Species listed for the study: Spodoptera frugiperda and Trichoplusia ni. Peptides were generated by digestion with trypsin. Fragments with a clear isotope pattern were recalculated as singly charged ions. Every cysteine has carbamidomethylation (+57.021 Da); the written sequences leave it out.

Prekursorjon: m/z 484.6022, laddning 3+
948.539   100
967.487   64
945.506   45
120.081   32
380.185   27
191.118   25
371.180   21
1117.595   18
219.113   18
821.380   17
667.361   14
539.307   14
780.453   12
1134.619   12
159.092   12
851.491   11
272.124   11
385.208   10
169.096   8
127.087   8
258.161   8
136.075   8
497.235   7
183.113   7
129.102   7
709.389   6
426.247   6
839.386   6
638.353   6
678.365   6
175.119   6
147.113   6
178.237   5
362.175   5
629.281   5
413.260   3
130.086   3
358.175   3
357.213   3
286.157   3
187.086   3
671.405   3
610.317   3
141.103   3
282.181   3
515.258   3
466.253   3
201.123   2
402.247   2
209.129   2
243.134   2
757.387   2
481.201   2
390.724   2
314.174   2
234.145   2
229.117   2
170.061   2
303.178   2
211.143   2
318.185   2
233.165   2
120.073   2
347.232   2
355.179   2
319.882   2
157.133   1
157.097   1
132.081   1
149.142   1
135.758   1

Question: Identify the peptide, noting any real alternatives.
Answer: AFVWPAIQHVQR
How sure: very strong
Competing matches: nothing close

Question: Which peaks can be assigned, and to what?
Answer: 120.081 immonium F | 141.103 int(PA-CO) | 159.092 immonium W | 169.096 int(PA) | 175.119 y1 | 191.118 a2 | 219.113 b2 | 258.161 int(VW-CO) | 282.181 int(PAI) | 286.157 int(VW) | 303.178 y2 | 318.185 b3 | 355.179 int(WPA) | 390.724 y6^2 | 402.247 y3 | 426.247 y7^2 | 539.307 y4 | 667.361 y5 | 780.453 y6 | 851.491 y7 | 948.539 y8 | 1117.595 y9-NH3 | 1134.619 y9

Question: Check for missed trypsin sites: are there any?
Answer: None present.

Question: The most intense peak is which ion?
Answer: m/z 948.539 is labelled y8, which refers to the last 8 residues (PAIQHVQR), charge 1+.

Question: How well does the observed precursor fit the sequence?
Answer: The mass error is +1.0 ppm, as the calculated m/z is 484.6017.